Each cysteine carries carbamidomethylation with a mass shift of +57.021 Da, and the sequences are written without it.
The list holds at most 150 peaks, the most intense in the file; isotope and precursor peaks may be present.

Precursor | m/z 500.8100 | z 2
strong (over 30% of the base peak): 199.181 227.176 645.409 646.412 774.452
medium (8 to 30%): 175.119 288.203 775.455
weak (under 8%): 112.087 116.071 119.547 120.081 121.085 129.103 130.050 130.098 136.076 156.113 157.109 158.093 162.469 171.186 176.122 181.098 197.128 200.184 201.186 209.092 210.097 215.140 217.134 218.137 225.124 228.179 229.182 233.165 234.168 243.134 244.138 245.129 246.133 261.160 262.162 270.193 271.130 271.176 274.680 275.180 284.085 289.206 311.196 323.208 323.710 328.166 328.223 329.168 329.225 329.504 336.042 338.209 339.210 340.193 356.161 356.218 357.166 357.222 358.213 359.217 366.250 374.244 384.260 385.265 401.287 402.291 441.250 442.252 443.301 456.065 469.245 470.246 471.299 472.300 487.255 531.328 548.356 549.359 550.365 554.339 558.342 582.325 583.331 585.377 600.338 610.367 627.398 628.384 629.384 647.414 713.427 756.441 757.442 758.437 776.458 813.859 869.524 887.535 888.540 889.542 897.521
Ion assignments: 175.119 = y1; 288.203 = y2; 401.287 = y3; 548.356 = y4; 274.680 = y4^2+; 645.409 = y5; 323.208 = y5^2+; 774.452 = y6; 887.535 = y7; 227.176 = b2; 356.218 = b3; 600.338 = b5; 713.427 = b6; 157.109 = y1-18; 158.093 = y1-17; 270.193 = y2-18; 271.176 = y2-17; 384.260 = y3-17; 531.328 = y4-17; 628.384 = y5-17; 338.209 = b3-18; 582.325 = b5-18; 199.181 = a2; 328.223 = a3; 215.140 = internal-LQ(deam)-28; 217.134 = internal-PF-28; 233.165 = internal-FL-28; 243.134 = internal-LQ(deam); 245.129 = internal-PF; 261.160 = internal-FL; 358.213 = internal-PFL; 374.244 = internal-FLL; 471.299 = internal-PFLL; 487.255 = internal-LQ(deam)PF; 112.087 = Imm-R-17; 120.081 = Imm-F; 121.085 = Imm-F M+1; 176.122 = y1 M+1; 200.184 = a2 M+1; 201.186 = a2 M+2; 218.137 = internal-PF-28 M+1; 228.179 = b2 M+1; 229.182 = b2 M+2; 234.168 = internal-FL-28 M+1; 244.138 = internal-LQ(deam) M+1; 246.133 = internal-PF M+1; 262.162 = internal-FL M+1; 275.180 = y4^2+ M+1; 289.206 = y2 M+1; 323.710 = y5^2+ M+1; 329.225 = a3 M+1; 339.210 = b3-18 M+1; 357.222 = b3 M+1; 359.217 = internal-PFL M+1; 385.265 = y3-17 M+1; 402.291 = y3 M+1; 472.300 = internal-PFLL M+1; 549.359 = y4 M+1; 550.365 = y4 M+2; 583.331 = b5-18 M+1; 629.384 = y5-17 M+1; 646.412 = y5 M+1; 647.414 = y5 M+2; 775.455 = y6 M+1; 776.458 = y6 M+2; 888.540 = y7 M+1; 889.542 = y7 M+2
Putative IDs: {"LLQ(deam)PFLLR": "90%"}
Mods: deamidation on Q3; Molecular formula: C49H81N11O11; Calculated mass: 999.6117 Da; Cleavages seen: 7 of 7; Source protein: Chromodomain-helicase-DNA-binding protein 1-like (CHD1L, Q86WJ1); Residues: 253-260; Species: Homo sapiens

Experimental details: Biological source: Homo sapiens. The proteins were cleaved with trypsin. Peptide fragmentation: HCD.